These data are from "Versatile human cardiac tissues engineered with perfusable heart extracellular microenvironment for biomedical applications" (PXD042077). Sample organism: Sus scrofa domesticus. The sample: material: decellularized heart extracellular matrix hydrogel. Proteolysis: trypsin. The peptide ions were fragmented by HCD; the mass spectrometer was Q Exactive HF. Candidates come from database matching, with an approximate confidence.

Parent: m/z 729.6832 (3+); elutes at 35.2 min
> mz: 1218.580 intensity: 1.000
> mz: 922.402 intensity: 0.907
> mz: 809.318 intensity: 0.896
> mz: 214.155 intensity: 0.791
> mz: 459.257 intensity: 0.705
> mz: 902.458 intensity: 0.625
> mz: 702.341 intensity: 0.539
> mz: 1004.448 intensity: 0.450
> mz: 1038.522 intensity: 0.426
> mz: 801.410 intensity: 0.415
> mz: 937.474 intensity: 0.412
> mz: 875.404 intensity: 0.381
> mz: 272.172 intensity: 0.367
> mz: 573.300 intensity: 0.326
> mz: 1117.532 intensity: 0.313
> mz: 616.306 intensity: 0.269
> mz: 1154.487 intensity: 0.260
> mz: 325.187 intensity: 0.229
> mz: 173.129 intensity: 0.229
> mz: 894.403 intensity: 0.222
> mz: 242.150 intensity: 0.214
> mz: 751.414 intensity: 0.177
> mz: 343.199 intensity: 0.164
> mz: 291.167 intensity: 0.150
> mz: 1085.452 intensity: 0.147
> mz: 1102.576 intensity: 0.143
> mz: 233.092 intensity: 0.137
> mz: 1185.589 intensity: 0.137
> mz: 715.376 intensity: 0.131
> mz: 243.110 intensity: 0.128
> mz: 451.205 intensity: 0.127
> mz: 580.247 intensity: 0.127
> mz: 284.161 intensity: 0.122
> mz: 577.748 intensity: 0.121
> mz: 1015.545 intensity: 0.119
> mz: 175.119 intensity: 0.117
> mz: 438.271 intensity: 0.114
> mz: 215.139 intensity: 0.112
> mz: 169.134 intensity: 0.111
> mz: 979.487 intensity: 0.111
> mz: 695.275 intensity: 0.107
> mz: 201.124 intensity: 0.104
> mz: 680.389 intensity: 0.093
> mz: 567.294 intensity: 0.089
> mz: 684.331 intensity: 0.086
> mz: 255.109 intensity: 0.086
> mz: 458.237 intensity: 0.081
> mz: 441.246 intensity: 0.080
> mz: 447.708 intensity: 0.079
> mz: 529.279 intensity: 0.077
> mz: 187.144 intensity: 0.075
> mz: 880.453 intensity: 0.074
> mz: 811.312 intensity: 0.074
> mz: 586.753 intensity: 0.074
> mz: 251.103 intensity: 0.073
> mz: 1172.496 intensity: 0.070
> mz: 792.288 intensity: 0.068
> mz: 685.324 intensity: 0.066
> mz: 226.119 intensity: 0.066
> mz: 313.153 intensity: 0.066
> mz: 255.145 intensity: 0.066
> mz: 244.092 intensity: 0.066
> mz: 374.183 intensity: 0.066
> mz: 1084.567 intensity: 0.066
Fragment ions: 291.167 is y3 +GSK, 459.257 is y5 +PA, 573.300 is y6 +N, 702.341 is y7 +E, 801.410 is y8 +V, 902.458 is y9 +T, 1015.545 is y10 +L, 1102.576 is y11 +S, 243.110 is b2 +[+57.0215]-NA, 451.205 is b4 +AH, 580.247 is b5 +E, 695.275 is b6 +D, 809.318 is b8 +GG, 922.402 is b9 +I, 1172.496 is b11 +YS, 586.753 is b11++, 441.246 is y5-H2O, 684.331 is y7-H2O, 1084.567 is y11-H2O, 792.288 is b8-NH3, 1154.487 is b11-H2O, 577.748 is b11-H2O++, 894.403 is a9, 173.129 is internal-SL-CO, 187.144 is internal-LT-CO, 201.124 is internal-SL, 215.139 is internal-LT, 226.119 is internal-PAG, 233.092 is internal-YS-H2O, 244.092 is internal-EN, 251.103 is internal-YS, 313.153 is internal-PAGS
Candidates: {"[+57.0215]-NAAHEDGGIYSLTVENPAGSK": "55%", "NAAH[+57.0215]EDGGIYSLTVENPAGSK": "5%"}